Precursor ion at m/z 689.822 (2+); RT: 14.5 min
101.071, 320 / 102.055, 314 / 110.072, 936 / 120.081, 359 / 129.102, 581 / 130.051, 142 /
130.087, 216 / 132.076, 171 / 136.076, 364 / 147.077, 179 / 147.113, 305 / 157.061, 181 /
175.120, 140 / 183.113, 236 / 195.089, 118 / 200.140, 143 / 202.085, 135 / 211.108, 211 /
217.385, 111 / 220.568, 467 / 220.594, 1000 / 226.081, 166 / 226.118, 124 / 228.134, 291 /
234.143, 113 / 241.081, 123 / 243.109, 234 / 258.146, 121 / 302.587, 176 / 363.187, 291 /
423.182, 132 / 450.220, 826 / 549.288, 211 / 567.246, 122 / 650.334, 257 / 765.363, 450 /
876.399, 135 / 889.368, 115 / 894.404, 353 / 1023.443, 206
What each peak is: 147.113 -> y1 +K, 363.187 -> y3 +SE, 450.220 -> y4 +S, 549.288 -> y5 +V, 650.334 -> y6 +T, 765.363 -> y7 +D, 894.404 -> y8 +E, 1023.443 -> y9 +E, 228.134 -> b2 +IN, 129.102 -> y1-H2O, 130.087 -> y1-NH3, 258.146 -> y2-H2O, 876.399 -> y8-H2O, 567.246 -> y10-H2O^2+, 211.108 -> b2-NH3, 200.140 -> a2, 101.071 -> Imm-Q, 102.055 -> Imm-E
Candidates, best first:
- INQEEDTVSSEK (very high, 99%)
Modifications: none
Formula: C55H91N15O26
Calculated mass: 1377.6260 Da
Bonds covered: 9 of 11
From protein: Dual specificity protein phosphatase YVH1 (YVH1, O77334)
Residues: 286-297
Protein's organism: Plasmodium falciparum
Precursor neutral mass: 1377.629 Da

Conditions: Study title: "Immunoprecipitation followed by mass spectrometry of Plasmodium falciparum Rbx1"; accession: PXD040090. Origin (species): Plasmodium falciparum 3D7. Experimental condition: genotype: episomal PfRbx1-myc expression; treatment: Myc-Trap immunoprecipitation; extract: anti-Myc immunoprecipitate eluate. Proteolytic enzyme: trypsin. The spectra come from Q Exactive HF, and fragmentation was by HCD.